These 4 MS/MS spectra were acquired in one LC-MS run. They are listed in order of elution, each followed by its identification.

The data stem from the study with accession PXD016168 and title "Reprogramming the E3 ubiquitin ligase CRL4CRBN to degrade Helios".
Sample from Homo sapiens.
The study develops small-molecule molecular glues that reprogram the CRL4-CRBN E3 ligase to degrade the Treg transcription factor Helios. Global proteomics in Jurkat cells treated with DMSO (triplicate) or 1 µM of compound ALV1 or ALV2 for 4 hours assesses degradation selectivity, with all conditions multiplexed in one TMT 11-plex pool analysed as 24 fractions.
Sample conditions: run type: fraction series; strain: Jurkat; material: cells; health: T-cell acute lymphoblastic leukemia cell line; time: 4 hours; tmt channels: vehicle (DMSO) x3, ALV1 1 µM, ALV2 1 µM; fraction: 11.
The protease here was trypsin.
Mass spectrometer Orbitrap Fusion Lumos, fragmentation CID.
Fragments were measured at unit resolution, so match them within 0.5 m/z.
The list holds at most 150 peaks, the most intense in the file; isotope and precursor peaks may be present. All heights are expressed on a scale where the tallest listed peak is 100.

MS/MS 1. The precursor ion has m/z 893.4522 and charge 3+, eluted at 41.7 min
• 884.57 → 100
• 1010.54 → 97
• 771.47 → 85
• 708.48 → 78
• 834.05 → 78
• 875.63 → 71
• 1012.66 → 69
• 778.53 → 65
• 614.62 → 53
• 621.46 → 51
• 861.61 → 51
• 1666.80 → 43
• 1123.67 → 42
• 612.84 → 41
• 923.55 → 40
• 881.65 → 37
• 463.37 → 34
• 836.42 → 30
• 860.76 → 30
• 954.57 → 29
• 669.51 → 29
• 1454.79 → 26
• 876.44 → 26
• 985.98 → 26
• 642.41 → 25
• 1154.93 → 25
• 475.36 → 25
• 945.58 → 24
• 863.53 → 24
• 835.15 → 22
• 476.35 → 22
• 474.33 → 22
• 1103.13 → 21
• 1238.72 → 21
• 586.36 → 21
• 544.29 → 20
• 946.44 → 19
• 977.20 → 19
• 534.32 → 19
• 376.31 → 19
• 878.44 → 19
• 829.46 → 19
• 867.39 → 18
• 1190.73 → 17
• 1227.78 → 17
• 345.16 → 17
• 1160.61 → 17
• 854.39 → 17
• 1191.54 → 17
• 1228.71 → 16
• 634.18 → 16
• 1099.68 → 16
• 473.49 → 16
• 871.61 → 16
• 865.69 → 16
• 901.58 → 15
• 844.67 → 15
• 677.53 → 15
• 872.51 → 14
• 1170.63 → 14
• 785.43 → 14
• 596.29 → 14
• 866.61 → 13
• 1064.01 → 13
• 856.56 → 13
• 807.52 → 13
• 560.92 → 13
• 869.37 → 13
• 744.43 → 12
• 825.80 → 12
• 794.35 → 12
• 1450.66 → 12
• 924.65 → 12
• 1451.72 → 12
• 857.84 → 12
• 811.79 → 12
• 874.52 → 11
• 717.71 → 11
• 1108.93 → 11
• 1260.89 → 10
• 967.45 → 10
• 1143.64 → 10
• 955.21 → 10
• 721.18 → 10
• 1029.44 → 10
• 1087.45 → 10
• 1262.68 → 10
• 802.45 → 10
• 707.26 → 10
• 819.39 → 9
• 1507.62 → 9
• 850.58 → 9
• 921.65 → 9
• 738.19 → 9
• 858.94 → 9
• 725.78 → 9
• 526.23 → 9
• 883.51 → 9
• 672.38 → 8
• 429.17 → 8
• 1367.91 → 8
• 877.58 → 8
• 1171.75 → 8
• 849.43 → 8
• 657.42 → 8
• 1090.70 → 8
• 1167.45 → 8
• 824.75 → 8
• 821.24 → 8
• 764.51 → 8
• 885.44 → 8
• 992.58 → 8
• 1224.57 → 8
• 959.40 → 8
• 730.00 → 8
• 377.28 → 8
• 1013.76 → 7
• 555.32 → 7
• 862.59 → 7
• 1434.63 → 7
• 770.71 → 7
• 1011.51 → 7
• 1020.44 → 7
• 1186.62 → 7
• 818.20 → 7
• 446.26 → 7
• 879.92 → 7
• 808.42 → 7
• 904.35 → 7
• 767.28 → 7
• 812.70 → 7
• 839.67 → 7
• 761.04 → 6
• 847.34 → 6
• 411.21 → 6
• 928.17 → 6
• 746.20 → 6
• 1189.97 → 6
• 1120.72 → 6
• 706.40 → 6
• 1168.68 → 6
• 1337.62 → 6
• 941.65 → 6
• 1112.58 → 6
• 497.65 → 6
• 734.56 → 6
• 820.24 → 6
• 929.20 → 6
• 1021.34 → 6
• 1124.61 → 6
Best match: DEPAELK(tmt)PDSEDLSSQSSASK(tmt) (prob. 99%)
Intensity explained: 34%
Ions assigned: 376.31 is y1 | 446.26 is y2-NH3 | 463.37 is y2 | 534.32 is y3 | 555.32 is b8++ | 612.84 is b9++ | 621.46 is y4 | 708.48 is y5 | 721.18 is b11++ | 778.53 is b12++ | 785.43 is y13++ | 834.05 is y14++ | 836.42 is y6 | 878.44 is b14++ | 923.55 is y7 | 924.65 is y7 13C | 977.20 is b16-H2O++ | 985.98 is b16++ | 992.58 is y8-H2O | 1010.54 is y8 | 1011.51 is y8 13C | 1012.66 is y15++ or b7 | 1029.44 is b17++ | 1099.68 is b19-H2O++ | 1123.67 is y9 | 1224.57 is b9 | 1238.72 is y10 | 1454.79 is y12 | 1666.80 is y14

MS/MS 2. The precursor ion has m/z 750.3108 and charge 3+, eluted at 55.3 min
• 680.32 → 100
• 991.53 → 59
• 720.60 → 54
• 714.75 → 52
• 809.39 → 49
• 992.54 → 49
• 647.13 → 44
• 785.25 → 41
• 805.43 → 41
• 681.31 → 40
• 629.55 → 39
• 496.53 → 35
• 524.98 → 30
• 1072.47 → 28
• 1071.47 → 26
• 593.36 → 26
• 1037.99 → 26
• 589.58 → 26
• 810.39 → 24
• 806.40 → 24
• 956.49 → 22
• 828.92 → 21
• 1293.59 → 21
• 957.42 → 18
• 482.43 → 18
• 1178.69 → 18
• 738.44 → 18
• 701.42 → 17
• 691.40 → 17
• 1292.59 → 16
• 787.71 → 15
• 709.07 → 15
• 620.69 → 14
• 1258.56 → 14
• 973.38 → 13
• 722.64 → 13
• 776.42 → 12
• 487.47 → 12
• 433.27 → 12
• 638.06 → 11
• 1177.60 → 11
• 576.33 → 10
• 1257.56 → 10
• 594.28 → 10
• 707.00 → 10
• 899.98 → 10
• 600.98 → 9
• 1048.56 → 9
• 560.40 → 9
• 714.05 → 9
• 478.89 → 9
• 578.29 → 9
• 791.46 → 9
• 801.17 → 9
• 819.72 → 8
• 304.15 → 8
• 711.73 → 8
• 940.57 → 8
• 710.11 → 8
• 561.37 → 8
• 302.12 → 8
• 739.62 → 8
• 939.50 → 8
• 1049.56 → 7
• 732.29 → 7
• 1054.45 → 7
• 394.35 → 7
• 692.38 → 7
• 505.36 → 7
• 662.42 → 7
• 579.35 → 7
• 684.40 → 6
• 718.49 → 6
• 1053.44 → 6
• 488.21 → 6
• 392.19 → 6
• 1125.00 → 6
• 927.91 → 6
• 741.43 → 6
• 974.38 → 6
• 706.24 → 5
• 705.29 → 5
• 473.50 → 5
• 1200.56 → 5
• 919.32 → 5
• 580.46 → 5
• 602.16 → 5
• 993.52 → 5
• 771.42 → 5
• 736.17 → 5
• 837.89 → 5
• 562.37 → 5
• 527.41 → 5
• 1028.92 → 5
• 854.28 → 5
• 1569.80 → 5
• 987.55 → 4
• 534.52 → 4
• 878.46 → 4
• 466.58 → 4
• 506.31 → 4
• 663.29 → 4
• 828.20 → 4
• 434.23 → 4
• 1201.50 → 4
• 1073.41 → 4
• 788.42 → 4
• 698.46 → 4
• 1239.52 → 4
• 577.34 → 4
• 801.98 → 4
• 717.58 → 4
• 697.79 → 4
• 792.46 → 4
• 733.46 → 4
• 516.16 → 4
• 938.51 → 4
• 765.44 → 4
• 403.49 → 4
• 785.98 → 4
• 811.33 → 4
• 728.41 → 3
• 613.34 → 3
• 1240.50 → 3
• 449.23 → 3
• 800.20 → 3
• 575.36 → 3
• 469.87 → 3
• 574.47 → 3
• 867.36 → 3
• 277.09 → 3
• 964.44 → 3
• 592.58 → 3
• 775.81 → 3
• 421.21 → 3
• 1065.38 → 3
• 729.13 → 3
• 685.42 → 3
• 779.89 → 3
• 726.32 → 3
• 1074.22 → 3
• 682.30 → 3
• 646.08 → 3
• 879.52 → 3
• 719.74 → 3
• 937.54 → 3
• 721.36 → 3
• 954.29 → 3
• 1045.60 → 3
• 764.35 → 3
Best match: (tmt)-QM(ox)ADGGWGEDFESC(cam)EER at M+1 (prob. 85%); or (tmt)-Q(deam)M(ox)ADGGWGEDFESC(cam)EER (prob. 15%)
Intensity explained: 52%
Ions assigned, taking the likeliest candidate: 304.15 is y2 | 433.27 is y3 | 434.23 is y3 13C | 478.89 is y7++ | 496.53 is b7++ | 505.36 is b2 | 524.98 is b8++ | 576.33 is b3 | 577.34 is b3 13C | 589.58 is b9++ | 593.36 is y4 | 594.28 is y4 13C | 600.98 is y9++ | 629.55 is y10++ | 638.06 is b10-H2O++ | 647.13 is b10++ | 680.32 is y5 | 681.31 is y5 13C | 691.40 is b4 | 692.38 is b4 13C | 720.60 is b11++ | 722.64 is y11++ | 785.25 is b12++ | 788.42 is b6-NH3 | 791.46 is y6-H2O | 792.46 is y6-H2O 13C | 805.43 is b6 | 806.40 is b6 13C | 809.39 is y6 | 810.39 is y6 13C | 956.49 is y7 | 973.38 is b15++ or b7-H2O | 991.53 is b7 | 1048.56 is b8 | 1049.56 is b8 13C | 1071.47 is y8 | 1177.60 is b9 | 1200.56 is y9 | 1201.50 is y9 13C | 1257.56 is y10 | 1292.59 is b10

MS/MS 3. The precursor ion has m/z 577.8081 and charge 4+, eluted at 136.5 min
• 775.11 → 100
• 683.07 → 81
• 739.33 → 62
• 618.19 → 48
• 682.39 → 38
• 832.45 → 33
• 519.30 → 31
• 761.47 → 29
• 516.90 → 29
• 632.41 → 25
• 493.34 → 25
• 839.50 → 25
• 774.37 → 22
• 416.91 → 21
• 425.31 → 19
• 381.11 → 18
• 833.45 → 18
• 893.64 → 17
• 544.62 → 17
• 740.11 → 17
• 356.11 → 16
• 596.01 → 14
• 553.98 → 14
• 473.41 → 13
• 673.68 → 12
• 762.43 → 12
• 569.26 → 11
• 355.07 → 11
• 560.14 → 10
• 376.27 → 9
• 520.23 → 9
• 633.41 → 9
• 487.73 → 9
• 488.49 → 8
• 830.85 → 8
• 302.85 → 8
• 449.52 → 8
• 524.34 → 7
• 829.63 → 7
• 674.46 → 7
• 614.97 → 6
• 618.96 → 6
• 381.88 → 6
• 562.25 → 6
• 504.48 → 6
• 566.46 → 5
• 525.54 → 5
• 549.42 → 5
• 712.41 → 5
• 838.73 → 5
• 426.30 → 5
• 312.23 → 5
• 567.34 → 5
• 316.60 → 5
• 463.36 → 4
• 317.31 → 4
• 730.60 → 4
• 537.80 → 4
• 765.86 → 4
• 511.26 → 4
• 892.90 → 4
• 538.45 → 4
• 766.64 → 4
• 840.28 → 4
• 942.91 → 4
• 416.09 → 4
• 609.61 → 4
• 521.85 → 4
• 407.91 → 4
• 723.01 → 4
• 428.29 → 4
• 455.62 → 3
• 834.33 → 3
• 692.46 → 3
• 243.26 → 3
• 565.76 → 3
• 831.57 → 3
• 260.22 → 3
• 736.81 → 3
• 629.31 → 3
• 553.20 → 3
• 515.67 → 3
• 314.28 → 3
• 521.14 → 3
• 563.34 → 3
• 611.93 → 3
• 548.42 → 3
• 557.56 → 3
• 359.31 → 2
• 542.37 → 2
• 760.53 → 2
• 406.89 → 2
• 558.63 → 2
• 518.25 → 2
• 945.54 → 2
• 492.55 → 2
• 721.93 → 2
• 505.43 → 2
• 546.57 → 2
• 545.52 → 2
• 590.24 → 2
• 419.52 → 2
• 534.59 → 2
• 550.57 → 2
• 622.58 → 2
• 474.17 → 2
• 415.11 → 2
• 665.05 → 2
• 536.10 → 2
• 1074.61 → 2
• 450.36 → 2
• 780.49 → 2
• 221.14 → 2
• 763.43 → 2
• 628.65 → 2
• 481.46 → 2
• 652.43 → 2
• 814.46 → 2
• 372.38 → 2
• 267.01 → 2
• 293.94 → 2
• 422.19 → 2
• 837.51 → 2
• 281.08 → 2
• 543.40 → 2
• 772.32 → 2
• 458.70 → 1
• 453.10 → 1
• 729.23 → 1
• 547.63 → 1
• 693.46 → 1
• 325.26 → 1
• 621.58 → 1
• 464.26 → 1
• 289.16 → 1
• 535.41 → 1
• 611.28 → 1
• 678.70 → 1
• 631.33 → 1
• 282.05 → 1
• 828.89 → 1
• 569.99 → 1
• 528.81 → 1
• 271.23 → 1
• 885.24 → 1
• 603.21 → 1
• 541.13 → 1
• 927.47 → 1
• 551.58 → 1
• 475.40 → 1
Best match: (tmt)-EC(cam)LQ(deam)ALEFLHANQVIHR (prob. 98%)
Intensity explained: 42%
Ions assigned: 312.23 is y2 | 359.31 is b1 | 416.91 is b5++ | 425.31 is y3 | 426.30 is y3 13C | 473.41 is b6++ | 487.73 is y8++ | 493.34 is y12+++ | 516.90 is y13+++ | 519.30 is b2 | 520.23 is b2 13C | 524.34 is y4 | 544.62 is y9++ | 618.19 is y10++ | 632.41 is b3 | 633.41 is b3 13C | 682.39 is y11++ | 739.33 is y12++ | 761.47 is b4 | 762.43 is b4 13C | 774.37 is y13++ | 832.45 is b5 | 833.45 is b5 13C | 945.54 is b6

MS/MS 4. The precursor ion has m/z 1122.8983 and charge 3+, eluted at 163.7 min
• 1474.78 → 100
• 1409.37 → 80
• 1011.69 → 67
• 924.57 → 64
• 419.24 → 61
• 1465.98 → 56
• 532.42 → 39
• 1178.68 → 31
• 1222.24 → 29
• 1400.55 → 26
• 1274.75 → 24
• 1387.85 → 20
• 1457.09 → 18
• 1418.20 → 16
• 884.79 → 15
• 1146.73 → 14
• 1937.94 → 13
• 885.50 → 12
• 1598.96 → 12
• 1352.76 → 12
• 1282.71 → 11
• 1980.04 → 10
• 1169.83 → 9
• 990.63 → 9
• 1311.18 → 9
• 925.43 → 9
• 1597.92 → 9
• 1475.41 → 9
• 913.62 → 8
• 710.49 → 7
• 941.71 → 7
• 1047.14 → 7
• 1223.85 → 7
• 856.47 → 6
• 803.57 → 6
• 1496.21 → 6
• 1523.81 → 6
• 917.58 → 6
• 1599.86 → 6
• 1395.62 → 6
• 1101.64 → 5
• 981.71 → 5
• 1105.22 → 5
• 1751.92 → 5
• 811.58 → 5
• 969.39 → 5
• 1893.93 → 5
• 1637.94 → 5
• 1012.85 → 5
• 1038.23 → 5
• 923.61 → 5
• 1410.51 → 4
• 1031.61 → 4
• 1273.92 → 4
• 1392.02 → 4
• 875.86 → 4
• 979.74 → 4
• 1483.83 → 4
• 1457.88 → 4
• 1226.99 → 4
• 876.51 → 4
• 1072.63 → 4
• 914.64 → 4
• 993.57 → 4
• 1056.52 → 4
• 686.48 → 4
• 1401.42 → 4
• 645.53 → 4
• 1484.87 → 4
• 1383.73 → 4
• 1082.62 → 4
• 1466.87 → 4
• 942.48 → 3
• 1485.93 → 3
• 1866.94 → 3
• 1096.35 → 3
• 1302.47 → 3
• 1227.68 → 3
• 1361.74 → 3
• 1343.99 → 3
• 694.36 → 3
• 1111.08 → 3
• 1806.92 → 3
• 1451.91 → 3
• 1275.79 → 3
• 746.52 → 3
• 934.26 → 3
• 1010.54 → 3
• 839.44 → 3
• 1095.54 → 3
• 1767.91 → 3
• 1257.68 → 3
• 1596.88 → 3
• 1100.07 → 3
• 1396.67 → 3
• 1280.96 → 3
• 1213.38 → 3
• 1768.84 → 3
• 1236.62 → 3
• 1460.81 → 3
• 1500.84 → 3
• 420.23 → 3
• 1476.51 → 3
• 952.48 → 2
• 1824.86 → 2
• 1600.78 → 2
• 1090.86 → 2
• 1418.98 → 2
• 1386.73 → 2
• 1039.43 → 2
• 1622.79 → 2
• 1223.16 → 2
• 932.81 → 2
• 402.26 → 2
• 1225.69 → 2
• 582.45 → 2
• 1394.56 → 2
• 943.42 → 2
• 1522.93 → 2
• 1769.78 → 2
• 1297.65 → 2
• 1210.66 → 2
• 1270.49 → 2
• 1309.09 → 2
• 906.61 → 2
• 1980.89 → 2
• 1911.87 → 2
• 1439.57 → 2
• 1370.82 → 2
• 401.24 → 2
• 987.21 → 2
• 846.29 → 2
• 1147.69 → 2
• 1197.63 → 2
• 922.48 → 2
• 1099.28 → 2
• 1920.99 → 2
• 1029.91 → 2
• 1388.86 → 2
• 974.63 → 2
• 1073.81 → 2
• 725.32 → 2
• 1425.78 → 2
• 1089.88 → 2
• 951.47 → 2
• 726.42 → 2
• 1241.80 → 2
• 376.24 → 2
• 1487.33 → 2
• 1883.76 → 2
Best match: (tmt)-PGPTQTLSPN(deam)GENNNDIIQDNNGTIIPFR (prob. 95%)
Intensity explained: 69%
Ions assigned: 419.24 is y3 | 420.23 is y3 13C | 532.42 is y4 | 582.45 is b4 | 645.53 is y5 | 710.49 is b5 | 746.52 is y6 | 803.57 is y7 | 811.58 is b6 | 876.51 is b15++ | 917.58 is y8 | 924.57 is b7 | 925.43 is b7 13C | 979.74 is y17++ | 990.63 is b17++ | 1011.69 is b8 | 1012.85 is b8 13C | 1031.61 is y9 | 1047.14 is b18++ | 1072.63 is y19++ | 1146.73 is y10 | 1147.69 is y10 13C | 1169.83 is y21-H2O++ | 1178.68 is y21++ | 1222.24 is y22++ | 1223.85 is b10 | 1225.69 is b21++ | 1257.68 is y11-NH3 | 1274.75 is y11 | 1275.79 is y11 13C | 1282.71 is b22++ | 1311.18 is b23++ | 1352.76 is b24-H2O++ | 1361.74 is b24++ | 1387.85 is y12 | 1388.86 is y12 13C | 1409.37 is b25-H2O++ | 1418.20 is b25++ | 1465.98 is b26-H2O++ | 1474.78 is b26++ | 1500.84 is y13 | 1523.81 is b13 | 1596.88 is b28++ | 1597.92 is y14-H2O | 1598.96 is y14-NH3 | 1599.86 is y14-NH3 13C | 1637.94 is b14 | 1751.92 is b15 | 1866.94 is b16 | 1980.04 is b17 | 1980.89 is b17 13C